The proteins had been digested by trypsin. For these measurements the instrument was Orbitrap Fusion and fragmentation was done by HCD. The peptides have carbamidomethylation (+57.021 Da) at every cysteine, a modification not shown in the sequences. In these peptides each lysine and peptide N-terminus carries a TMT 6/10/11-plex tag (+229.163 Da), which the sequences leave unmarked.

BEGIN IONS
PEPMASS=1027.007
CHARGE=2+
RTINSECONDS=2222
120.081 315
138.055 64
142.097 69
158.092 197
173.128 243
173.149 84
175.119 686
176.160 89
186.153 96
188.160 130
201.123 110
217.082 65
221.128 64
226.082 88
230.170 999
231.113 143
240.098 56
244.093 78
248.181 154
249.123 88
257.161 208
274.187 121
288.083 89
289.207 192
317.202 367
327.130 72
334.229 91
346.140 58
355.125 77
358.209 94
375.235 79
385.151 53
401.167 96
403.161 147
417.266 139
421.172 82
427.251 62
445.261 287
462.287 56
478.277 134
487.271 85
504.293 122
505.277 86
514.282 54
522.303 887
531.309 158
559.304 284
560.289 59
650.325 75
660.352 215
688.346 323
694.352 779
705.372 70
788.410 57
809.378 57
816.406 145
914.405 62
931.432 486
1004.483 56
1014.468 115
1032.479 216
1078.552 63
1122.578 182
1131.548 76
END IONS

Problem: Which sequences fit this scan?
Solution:
* SQNEQDTVLDGDFTVR [confident]

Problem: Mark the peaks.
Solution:
ion	m/z
Imm-F	120.081
y1-17	158.092
TV-28 internal	173.128
y1	175.119
TV internal	201.123
DT internal	217.082
FT-28 internal	221.128
NE-18 internal	226.082
intact tag	230.170
FT-18 internal	231.113
NE internal	244.093
FT internal	249.123
y2-17	257.161
y2	274.187
DGD internal	288.083
a1	289.207
b1	317.202
y3-17	358.209
y3	375.235
LDGD internal	401.167
a2	417.266
GDFT internal	421.172
b2-18	427.251
b2	445.261
y4-18	504.293
y4-17	505.277
y4	522.303
a3	531.309
b3	559.304
a4	660.352
b4	688.346
y6	694.352
a5	788.410
y7	809.378
b5	816.406
b6-17	914.405
b6	931.432
a7	1004.483
b7-18	1014.468
b7	1032.479
y10	1122.578
b8	1131.548

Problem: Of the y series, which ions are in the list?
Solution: y1, y2, y3, y4, y6, y7 and y10.

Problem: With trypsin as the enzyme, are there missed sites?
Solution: There are none.

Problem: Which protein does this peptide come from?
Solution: Inter alpha-trypsin inhibitor, heavy chain 4 (Itih4, F7EYF5), residues 225 to 240.